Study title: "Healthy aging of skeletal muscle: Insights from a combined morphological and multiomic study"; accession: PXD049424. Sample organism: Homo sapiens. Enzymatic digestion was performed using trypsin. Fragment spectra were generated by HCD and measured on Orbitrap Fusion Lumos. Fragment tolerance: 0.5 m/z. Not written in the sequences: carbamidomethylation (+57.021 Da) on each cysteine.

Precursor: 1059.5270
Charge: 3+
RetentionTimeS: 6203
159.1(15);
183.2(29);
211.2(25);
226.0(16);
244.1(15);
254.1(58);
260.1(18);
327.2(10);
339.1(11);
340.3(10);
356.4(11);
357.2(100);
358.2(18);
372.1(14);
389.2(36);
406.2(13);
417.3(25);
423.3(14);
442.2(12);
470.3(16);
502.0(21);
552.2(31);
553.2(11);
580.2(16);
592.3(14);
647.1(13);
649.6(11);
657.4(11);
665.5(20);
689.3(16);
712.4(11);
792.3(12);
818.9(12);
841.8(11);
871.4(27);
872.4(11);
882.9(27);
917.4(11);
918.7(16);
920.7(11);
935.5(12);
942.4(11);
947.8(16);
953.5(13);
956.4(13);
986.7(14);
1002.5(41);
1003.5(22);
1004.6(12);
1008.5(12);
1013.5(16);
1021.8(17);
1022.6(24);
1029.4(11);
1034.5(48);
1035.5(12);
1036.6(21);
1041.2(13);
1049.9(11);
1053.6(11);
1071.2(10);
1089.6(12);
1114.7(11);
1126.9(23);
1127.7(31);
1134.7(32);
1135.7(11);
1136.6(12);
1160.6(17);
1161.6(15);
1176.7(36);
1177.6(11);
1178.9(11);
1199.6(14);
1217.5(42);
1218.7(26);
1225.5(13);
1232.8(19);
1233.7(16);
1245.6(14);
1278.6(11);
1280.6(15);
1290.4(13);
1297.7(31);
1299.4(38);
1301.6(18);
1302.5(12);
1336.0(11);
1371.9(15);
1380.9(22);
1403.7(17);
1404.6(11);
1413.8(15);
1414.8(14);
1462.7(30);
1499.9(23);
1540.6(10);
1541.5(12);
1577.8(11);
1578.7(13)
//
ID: HLYDTLQYPIGLIASSWGGTPIEAWSSGR at M+1 (low, 60%) or HLYDTLQ[Deamidated]YPIGLIASSWGGTPIEAWSSGR (very low, 15%)
Neutral mass: 3175.559 Da (M+1 peak)
Peaks accounted for for the leading candidate:
ion	m/z
imm W	159.1
b6^2+	372.1
y4-NH3	389.2
y4	406.2
y9^2+	502.0
y10^2+	552.2
y5	592.3
y7	792.3
b7	871.4
b7 iso1	872.4
y9	1002.5
y9 iso1	1003.5
b18^2+	1008.5
b8	1034.5
b8 iso1	1035.5
y11	1160.6
y11 iso1	1161.6
y12	1217.5
y12 iso1	1218.7
b11	1301.6
b11 iso1	1302.5
y13	1403.7
y13 iso1	1404.6
y15	1577.8
y15 iso1	1578.7